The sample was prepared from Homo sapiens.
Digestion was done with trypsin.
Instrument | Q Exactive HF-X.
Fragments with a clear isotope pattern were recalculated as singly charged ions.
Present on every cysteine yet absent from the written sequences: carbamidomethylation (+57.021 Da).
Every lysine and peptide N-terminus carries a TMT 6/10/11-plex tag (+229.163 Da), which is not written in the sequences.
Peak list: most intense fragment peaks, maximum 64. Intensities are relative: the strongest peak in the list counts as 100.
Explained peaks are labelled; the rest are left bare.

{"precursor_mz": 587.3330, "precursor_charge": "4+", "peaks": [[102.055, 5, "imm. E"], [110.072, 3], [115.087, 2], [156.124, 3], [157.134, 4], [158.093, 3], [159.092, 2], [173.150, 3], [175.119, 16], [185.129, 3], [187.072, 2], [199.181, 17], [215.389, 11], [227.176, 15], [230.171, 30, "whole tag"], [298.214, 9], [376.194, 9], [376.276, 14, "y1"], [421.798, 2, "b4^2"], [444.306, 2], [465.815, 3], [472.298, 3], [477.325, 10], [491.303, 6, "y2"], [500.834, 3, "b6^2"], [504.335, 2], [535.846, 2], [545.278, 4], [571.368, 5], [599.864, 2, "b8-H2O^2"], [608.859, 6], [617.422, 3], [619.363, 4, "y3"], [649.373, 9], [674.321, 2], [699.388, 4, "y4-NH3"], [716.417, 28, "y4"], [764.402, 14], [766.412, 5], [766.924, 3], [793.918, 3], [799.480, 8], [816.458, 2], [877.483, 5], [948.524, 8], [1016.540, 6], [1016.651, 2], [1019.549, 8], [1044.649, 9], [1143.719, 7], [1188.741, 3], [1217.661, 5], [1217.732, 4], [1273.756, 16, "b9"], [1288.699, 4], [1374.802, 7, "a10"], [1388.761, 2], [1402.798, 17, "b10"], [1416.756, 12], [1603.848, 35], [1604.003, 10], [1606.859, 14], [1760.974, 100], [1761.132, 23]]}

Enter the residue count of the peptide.
16 residues in total.

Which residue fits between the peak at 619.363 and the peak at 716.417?
Observed 97.054, residue mass 97.053, matched to proline (P).

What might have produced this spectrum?
KAALSASEGEEVPQDK, probability 99%

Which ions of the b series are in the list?
b4, b6, b9 and b10.

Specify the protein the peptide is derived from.
Apoptosis-inducing factor 1, mitochondrial (AIFM1, O95831), residues 112 to 127.

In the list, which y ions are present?
y1, y2, y3 and y4.

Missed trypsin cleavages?
The missed-cleavage count is 1, with no cut after K1.